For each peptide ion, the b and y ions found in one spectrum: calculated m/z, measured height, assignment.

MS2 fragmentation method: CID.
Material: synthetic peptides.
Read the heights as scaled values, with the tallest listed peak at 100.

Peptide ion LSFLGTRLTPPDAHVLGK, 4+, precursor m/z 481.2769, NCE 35
[147.113,1] y(1)
[159.113,1] y(3)^2+
[185.120,1] y(5)^3+
[201.123,6] b(2)
[204.134,1] y(2)
[247.141,1] y(7)^3+
[277.176,1] y(5)^2+
[311.843,1] y(9)^3+
[312.695,13] y(6)^2+
[317.218,1] y(3)
[345.526,1] y(10)^3+
[348.192,2] b(3)
[370.208,1] y(7)^2+
[383.221,1] y(11)^3+
[388.227,1] b(7)^2+
[416.287,2] y(4)
[418.735,1] y(8)^2+
[435.254,1] y(12)^3+
[444.769,1] b(8)^2+
[461.276,3] b(4)
[467.261,22] y(9)^2+
[468.937,3] y(13)^3+
[487.944,16] y(14)^3+
[495.293,3] b(9)^2+
[502.940,1] b(14)^3+
[517.785,2] y(10)^2+
[518.297,1] b(5)
[525.639,20] y(15)^3+
[553.346,1] y(5)
[573.658,1] b(16)^3+
[574.661,100] y(16)^3+
[592.345,1] b(11)^2+
[592.665,1] b(17)^3+
[619.345,1] b(6)
[624.383,1] y(6)
[649.859,2] b(12)^2+
[652.378,1] y(12)^2+
[685.377,1] b(13)^2+
[702.902,1] y(13)^2+
[731.412,9] y(14)^2+
[739.410,1] y(7)
[775.446,1] b(7)
[787.954,4] y(15)^2+
[803.441,1] b(15)^2+
[836.462,2] y(8)
[861.489,1] y(16)^2+
[888.494,1] b(17)^2+
[888.530,1] b(8)
[905.005,1] y(17)^2+
[933.515,2] y(9)
[989.578,2] b(9)
[1034.563,1] y(10)

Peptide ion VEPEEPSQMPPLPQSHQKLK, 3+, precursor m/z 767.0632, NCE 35
[229.118,2] b(2)
[258.679,1] y(4)^2+
[260.197,1] y(2)
[326.171,1] b(3)
[327.208,1] y(5)^2+
[370.724,1] y(6)^2+
[388.292,1] y(3)
[455.214,1] b(4)
[483.280,2] y(8)^2+
[516.350,1] y(4)
[539.822,1] y(9)^2+
[584.256,3] b(5)
[588.348,1] y(10)^2+
[636.875,8] y(11)^2+
[653.409,1] y(5)
[681.309,1] b(6)
[702.395,1] y(12)^2+
[740.441,1] y(6)
[809.940,1] y(14)^2+
[858.467,32] y(15)^2+
[868.500,1] y(7)
[892.420,1] b(16)^2+
[896.400,1] b(8)
[922.988,8] y(16)^2+
[965.553,1] y(8)
[987.509,3] y(17)^2+
[1020.496,1] b(18)^2+
[1027.440,3] b(9)
[1036.036,100] y(18)^2+
[1077.038,1] b(19)^2+
[1078.637,1] y(9)
[1100.557,1] y(19)^2+
[1124.493,1] b(10)
[1272.742,1] y(11)
[1334.630,1] b(12)

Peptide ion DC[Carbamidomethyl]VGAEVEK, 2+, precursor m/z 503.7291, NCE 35
[147.113,1] y(1)
[276.065,33] b(2)
[276.155,33] y(2)
[288.155,1] y(5)^2+
[316.666,1] y(6)^2+
[366.200,1] y(7)^2+
[375.133,20] b(3)
[375.224,20] y(3)
[432.155,3] b(4)
[446.216,5] y(8)^2+
[504.266,1] y(4)
[575.304,7] y(5)
[632.234,100] b(6)
[632.325,100] y(6)
[731.303,67] b(7)
[731.393,67] y(7)
[860.345,4] b(8)
[891.424,1] y(8)

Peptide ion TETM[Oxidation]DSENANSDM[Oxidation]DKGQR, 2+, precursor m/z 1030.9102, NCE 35
[360.199,9] y(3)
[488.294,100] y(4)
[594.208,22] b(5)
[681.240,7] b(6)
[734.310,48] y(13)^2+
[750.356,51] y(6)
[810.282,15] b(7)
[865.341,11] y(15)^2+
[865.383,11] y(7)
[924.325,6] b(8)
[995.362,66] b(9)
[1066.458,34] y(9)
[1109.405,7] b(10)
[1137.495,15] y(10)
[1251.538,33] y(11)
[1380.581,8] y(12)
[1467.613,75] y(13)
[1758.643,7] b(16)

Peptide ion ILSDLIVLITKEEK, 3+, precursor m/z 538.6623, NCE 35
[227.175,8] b(2)
[276.155,2] y(2)
[314.207,1] b(3)
[317.674,1] y(5)^2+
[374.216,1] y(6)^2+
[405.198,1] y(3)
[429.234,1] b(4)
[430.758,1] y(7)^2+
[480.292,1] y(8)^2+
[533.293,1] y(4)
[593.376,1] y(10)^2+
[605.394,1] b(11)^2+
[634.341,1] y(5)
[650.890,2] y(11)^2+
[655.403,1] b(6)
[669.916,1] b(12)^2+
[694.406,100] y(12)^2+
[734.437,1] b(13)^2+
[747.425,1] y(6)
[750.948,15] y(13)^2+
[754.471,1] b(7)
[860.509,1] y(7)
[867.555,1] b(8)
[959.577,1] y(8)
[980.639,1] b(9)
[1081.687,1] b(10)
[1209.782,1] b(11)
[1338.824,1] b(12)

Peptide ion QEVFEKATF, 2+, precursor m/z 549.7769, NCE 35
[166.086,13] y(1)
[258.108,6] b(2)
[267.134,12] y(2)
[298.158,1] y(5)^2+
[338.171,2] y(3)
[357.177,11] b(3)
[371.692,3] y(6)^2+
[381.195,17] b(6)^2+
[416.714,2] b(7)^2+
[421.226,9] y(7)^2+
[467.237,100] b(8)^2+
[485.748,1] y(8)^2+
[504.245,3] b(4)
[595.309,21] y(5)
[633.288,3] b(5)
[742.377,30] y(6)
[761.383,1] b(6)
[832.420,3] b(7)
[841.445,16] y(7)
[933.468,35] b(8)
[970.488,1] y(8)

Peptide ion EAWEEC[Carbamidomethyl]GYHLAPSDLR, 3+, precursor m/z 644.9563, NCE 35
[201.087,1] b(2)
[202.119,1] y(3)^2+
[288.203,25] y(2)
[294.161,9] y(5)^2+
[329.680,1] y(6)^2+
[386.222,1] y(7)^2+
[387.166,2] b(3)
[403.230,1] y(3)
[454.751,13] y(8)^2+
[490.262,2] y(4)
[516.209,8] b(4)
[536.283,6] y(9)^2+
[564.793,39] y(10)^2+
[581.717,2] b(9)^2+
[587.315,70] y(5)
[638.259,1] b(10)^2+
[658.352,10] y(6)
[709.330,100] y(12)^2+
[765.820,3] b(13)^2+
[771.436,4] y(7)
[773.851,81] y(13)^2+
[805.282,2] b(6)
[823.333,13] b(14)^2+
[862.304,1] b(7)
[866.891,48] y(14)^2+
[879.875,1] b(15)^2+
[902.410,2] y(15)^2+
[908.495,2] y(8)
[1025.367,1] b(8)
[1071.558,1] y(9)
[1128.580,1] y(10)
[1162.426,1] b(9)
[1275.510,1] b(10)
[1346.547,2] b(11)

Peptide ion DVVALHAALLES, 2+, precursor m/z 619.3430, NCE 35
[215.103,3] b(2)
[235.092,8] y(2)
[314.171,2] b(3)
[318.179,2] b(6)^2+
[348.177,9] y(3)
[385.208,1] b(4)
[389.216,1] b(8)^2+
[427.243,1] y(8)^2+
[445.758,2] b(9)^2+
[461.261,8] y(4)
[498.292,2] b(5)
[502.300,24] b(10)^2+
[512.295,4] y(10)^2+
[532.298,2] y(5)
[561.830,1] y(11)^2+
[566.822,100] b(11)^2+
[603.335,2] y(6)
[635.351,2] b(6)
[706.388,1] b(7)
[740.394,2] y(7)
[777.425,16] b(8)
[853.478,2] y(8)
[890.509,35] b(9)
[924.515,3] y(9)
[1003.594,47] b(10)
[1023.583,2] y(10)
[1122.652,1] y(11)
[1132.636,1] b(11)

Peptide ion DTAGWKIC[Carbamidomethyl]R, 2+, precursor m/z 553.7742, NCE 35
[175.119,3] y(1)
[217.082,3] b(2)
[288.119,1] b(3)
[288.668,2] y(4)^2+
[330.161,1] b(6)^2+
[335.150,13] y(2)
[345.140,7] b(4)
[381.708,5] y(5)^2+
[410.218,28] y(6)^2+
[445.737,56] y(7)^2+
[448.234,33] y(3)
[496.261,100] y(8)^2+
[531.220,15] b(5)
[576.329,49] y(4)
[659.315,1] b(6)
[762.408,17] y(5)
[772.399,5] b(7)
[819.429,30] y(6)
[890.466,12] y(7)
[932.429,4] b(8)

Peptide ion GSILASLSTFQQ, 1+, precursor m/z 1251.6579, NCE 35
[371.229,1] b(4)
[422.203,9] y(3)
[442.266,3] b(5)
[523.251,10] y(4)
[529.298,3] b(6)
[610.283,40] y(5)
[642.382,21] b(7)
[723.367,25] y(6)
[729.414,14] b(8)
[810.399,54] y(7)
[830.462,19] b(9)
[881.436,95] y(8)
[977.530,59] b(10)
[994.520,82] y(9)
[1105.589,100] b(11)
[1107.604,20] y(10)
[1194.636,1] y(11)

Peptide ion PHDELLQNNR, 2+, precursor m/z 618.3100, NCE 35
[175.119,1] y(1)
[235.119,41] b(2)
[289.162,3] y(2)
[322.677,1] y(5)^2+
[350.146,9] b(3)
[353.182,3] b(6)^2+
[379.219,1] y(6)^2+
[403.205,14] y(3)
[417.211,1] b(7)^2+
[443.741,1] y(7)^2+
[474.233,1] b(8)^2+
[479.188,11] b(4)
[501.254,1] y(8)^2+
[531.254,27] b(9)^2+
[531.263,27] y(4)
[569.784,100] y(9)^2+
[592.273,21] b(5)
[644.347,32] y(5)
[705.357,19] b(6)
[757.432,20] y(6)
[833.415,11] b(7)
[886.474,28] y(7)
[947.458,3] b(8)
[1001.501,90] y(8)
[1061.501,3] b(9)
[1138.560,2] y(9)

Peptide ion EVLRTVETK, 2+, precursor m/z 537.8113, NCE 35
[147.113,1] y(1)
[229.118,2] b(2)
[248.160,48] y(2)
[289.163,1] y(5)^2+
[300.179,1] b(5)^2+
[342.202,1] b(3)
[349.713,1] b(6)^2+
[367.214,1] y(6)^2+
[377.203,3] y(3)
[423.756,4] y(7)^2+
[464.759,1] b(8)^2+
[473.290,14] y(8)^2+
[476.271,2] y(4)
[498.303,4] b(4)
[577.319,4] y(5)
[599.351,3] b(5)
[698.420,14] b(6)
[733.420,3] y(6)
[827.462,100] b(7)
[846.504,8] y(7)
[928.510,16] b(8)
[945.573,1] y(8)

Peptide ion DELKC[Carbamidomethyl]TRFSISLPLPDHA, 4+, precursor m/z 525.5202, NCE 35
[220.100,2] y(4)^2+
[227.114,3] y(2)
[245.077,1] b(2)
[323.647,1] b(5)^2+
[325.169,55] y(6)^2+
[342.141,1] y(3)
[358.161,1] b(3)
[374.171,1] b(6)^2+
[381.711,2] y(7)^2+
[417.545,1] b(10)^3+
[425.227,2] y(8)^2+
[439.194,34] y(4)
[446.555,1] b(11)^3+
[451.582,1] y(12)^3+
[452.221,2] b(7)^2+
[481.769,6] y(9)^2+
[484.250,2] b(12)^3+
[485.265,2] y(13)^3+
[486.256,1] b(4)
[525.285,1] y(10)^2+
[525.755,1] b(8)^2+
[552.278,4] y(5)
[554.296,6] b(14)^3+
[569.271,2] b(9)^2+
[581.307,1] y(15)^3+
[586.647,1] b(15)^3+
[625.814,3] b(10)^2+
[646.286,1] b(5)
[649.330,24] y(6)
[669.330,23] b(11)^2+
[670.675,7] b(17)^3+
[725.872,100] b(12)^2+
[727.394,10] y(13)^2+
[747.334,1] b(6)
[762.414,1] y(7)
[774.398,1] b(13)^2+
[807.409,1] y(14)^2+
[830.940,4] b(14)^2+
[849.446,1] y(8)
[871.456,1] y(15)^2+
[879.466,1] b(15)^2+
[903.435,1] b(7)
[962.531,1] y(9)
[992.520,1] y(17)^2+
[1005.509,1] b(17)^2+
[1049.563,1] y(10)
[1050.504,1] b(8)
[1250.620,1] b(10)

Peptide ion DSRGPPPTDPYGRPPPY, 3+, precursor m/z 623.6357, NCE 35
[180.087,1] b(3)^2+
[182.081,1] y(1)
[203.066,1] b(2)
[208.598,1] b(4)^2+
[257.124,1] b(5)^2+
[279.134,3] y(2)
[305.651,5] b(6)^2+
[315.174,1] y(5)^2+
[343.685,1] y(6)^2+
[354.177,3] b(7)^2+
[359.167,1] b(3)
[376.187,2] y(3)
[404.701,5] b(8)^2+
[416.189,2] b(4)
[425.216,2] y(7)^2+
[473.743,100] y(8)^2+
[510.741,4] b(10)^2+
[513.242,3] b(5)
[531.256,19] y(9)^2+
[581.780,1] y(10)^2+
[592.273,8] b(11)^2+
[610.294,4] b(6)
[629.341,2] y(5)
[630.306,1] y(11)^2+
[678.833,1] y(12)^2+
[686.362,18] y(6)
[698.834,70] b(13)^2+
[707.347,1] b(7)
[727.359,3] y(13)^2+
[747.360,5] b(14)^2+
[795.887,3] b(15)^2+
[808.395,13] b(8)
[833.920,1] y(15)^2+
[844.413,2] b(16)^2+
[849.425,9] y(7)
[877.436,1] y(16)^2+
[923.422,41] b(9)
[946.478,33] y(8)
[1020.474,1] b(10)
[1061.505,3] y(9)
[1162.553,1] y(10)
[1183.538,1] b(11)
[1259.605,1] y(11)
[1356.658,1] y(12)